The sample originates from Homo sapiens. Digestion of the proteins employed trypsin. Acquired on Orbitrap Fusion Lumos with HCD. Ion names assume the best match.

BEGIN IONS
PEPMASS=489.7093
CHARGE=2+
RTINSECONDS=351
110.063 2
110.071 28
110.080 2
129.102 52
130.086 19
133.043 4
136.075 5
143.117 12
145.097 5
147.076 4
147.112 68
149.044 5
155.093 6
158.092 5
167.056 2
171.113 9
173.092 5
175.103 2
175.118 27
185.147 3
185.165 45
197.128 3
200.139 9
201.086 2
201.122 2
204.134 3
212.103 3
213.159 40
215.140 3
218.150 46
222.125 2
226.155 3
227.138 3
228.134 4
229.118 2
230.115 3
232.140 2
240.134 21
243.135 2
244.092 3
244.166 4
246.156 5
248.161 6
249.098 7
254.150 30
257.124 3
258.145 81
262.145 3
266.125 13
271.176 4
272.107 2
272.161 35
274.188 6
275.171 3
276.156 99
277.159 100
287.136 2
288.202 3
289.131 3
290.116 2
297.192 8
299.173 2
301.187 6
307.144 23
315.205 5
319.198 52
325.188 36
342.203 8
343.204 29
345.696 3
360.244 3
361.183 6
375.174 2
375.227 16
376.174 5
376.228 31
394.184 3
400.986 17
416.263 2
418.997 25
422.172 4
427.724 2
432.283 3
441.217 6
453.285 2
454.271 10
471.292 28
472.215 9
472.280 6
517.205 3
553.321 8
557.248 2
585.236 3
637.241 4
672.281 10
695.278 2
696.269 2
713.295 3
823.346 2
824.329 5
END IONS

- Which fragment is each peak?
  147.112: y1 +K; 307.144: y2 +C[+57.0215]; 422.172: y3 +D; 585.236: y4 +Y; 713.295: y5 +Q; 266.125: b2 +HQ; 394.184: b3 +Q; 557.248: b4 +Y; 672.281: b5 +D; 129.102: y1-H2O; 130.086: y1-NH3; 290.116: y2-NH3; 695.278: y5-H2O; 696.269: y5-NH3; 823.346: y6-H2O; 824.329: y6-NH3; 249.098: b2-NH3; 376.174: b3-H2O; 110.071: H immonium; 133.043: C(cam) immonium; 136.075: Y immonium

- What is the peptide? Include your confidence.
  HQQYDC[+57.0215]K (0.99)

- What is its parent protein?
  Active breakpoint cluster region-related protein (ABR, Q12979), residues 341 to 347.

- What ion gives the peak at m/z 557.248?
  The ion at m/z 557.248 is b4, corresponding to the first 4 residues (HQQY), charge 1+.

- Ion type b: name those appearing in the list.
  b2, b3, b4 and b5.

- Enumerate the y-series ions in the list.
  y1, y2, y3, y4 and y5.